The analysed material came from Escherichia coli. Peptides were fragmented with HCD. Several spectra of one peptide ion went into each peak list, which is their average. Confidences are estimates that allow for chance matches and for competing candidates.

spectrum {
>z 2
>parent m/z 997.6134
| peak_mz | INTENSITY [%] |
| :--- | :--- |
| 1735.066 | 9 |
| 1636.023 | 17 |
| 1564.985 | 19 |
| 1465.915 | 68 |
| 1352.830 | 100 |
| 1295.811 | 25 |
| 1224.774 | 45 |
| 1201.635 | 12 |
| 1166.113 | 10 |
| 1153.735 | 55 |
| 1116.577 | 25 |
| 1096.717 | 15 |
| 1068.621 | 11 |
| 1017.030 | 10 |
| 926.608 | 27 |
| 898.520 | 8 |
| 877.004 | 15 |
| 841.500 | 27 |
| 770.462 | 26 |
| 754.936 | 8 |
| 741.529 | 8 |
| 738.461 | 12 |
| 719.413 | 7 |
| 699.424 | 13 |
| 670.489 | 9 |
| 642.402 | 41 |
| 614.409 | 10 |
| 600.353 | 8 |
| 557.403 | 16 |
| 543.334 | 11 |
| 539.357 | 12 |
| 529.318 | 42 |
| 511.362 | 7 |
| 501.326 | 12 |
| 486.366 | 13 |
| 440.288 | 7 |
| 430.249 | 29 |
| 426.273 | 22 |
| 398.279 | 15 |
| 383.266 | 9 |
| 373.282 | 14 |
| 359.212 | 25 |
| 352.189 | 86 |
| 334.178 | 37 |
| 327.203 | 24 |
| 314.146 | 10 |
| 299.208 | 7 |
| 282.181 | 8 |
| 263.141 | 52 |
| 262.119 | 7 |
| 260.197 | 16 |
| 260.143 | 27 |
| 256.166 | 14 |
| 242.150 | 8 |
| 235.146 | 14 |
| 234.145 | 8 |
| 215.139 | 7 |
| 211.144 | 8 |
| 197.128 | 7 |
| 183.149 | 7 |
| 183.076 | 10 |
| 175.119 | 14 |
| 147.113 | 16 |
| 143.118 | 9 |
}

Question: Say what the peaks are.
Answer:
147.113 y1
242.150 LGA internal
256.166 ALA internal
260.143 b2
260.197 y2
299.208 KVA internal
359.212 b3
373.282 y3
383.266 VAVL internal
398.279 KVAV internal
430.249 b4
486.366 y4
501.326 a5
529.318 b5
557.403 y5
614.409 a6
642.402 b6
670.489 y6
699.424 b7
719.413 b16^2
741.529 y7
754.936 b17^2
770.462 b8
841.500 b9
898.520 b10
926.608 y9
1068.621 b12
1096.717 y11
1153.735 y12
1224.774 y13
1295.811 y14
1352.830 y15
1465.915 y16
1564.985 y17
1636.023 y18

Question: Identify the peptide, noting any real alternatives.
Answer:
1. MKVAVLGAAGGIGQALALLLK - 99%